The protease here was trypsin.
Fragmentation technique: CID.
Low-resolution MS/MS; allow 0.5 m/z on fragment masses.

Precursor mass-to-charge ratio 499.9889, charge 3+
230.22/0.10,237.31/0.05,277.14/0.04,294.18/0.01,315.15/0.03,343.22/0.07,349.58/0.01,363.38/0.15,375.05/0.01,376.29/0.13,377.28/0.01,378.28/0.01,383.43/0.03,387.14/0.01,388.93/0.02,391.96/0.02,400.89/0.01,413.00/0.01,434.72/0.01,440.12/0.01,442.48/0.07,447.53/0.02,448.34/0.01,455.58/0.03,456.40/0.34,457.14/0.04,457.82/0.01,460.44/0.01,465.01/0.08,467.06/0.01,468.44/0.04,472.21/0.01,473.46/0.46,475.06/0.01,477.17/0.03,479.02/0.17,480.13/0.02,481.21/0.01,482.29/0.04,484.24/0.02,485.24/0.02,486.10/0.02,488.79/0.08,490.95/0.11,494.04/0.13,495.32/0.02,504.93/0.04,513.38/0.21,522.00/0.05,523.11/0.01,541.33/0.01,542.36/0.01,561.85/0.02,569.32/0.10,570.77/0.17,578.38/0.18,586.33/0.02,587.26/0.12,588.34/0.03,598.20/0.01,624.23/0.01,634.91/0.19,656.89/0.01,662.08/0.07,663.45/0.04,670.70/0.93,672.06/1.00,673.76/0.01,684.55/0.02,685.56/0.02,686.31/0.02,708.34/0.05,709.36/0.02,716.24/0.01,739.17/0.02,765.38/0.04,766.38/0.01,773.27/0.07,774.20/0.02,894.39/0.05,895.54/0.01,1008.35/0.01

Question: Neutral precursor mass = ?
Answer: The value is 1496.945 Da, the product of (m/z − 1.00728) and 3.

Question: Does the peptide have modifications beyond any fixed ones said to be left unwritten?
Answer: Yes, the peptide is modified: a TMT 6/10/11-plex tag on the N-terminus and a TMT 6/10/11-plex tag on K9.

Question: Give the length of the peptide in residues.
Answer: A total of 9 residues.

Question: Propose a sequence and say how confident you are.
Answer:
#1 [TMT6plex]-ILLRGENPK[TMT6plex], 0.99

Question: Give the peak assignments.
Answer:
ion	m/z
y2	473.46
b2 or b6++	456.40
y8++	578.38
b4++	363.38
parent-H2O+++	494.04
y1	376.29
y3	587.26
b3 or y3-H2O	569.32
y6++	465.01
y5	773.27
b1	343.22
y7++	522.00
y2++	237.31
a1	315.15
y3 isotope	588.34
b5++	391.96
y5 isotope	774.20
y1 isotope	377.28

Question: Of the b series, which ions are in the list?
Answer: b1, b4 and b5.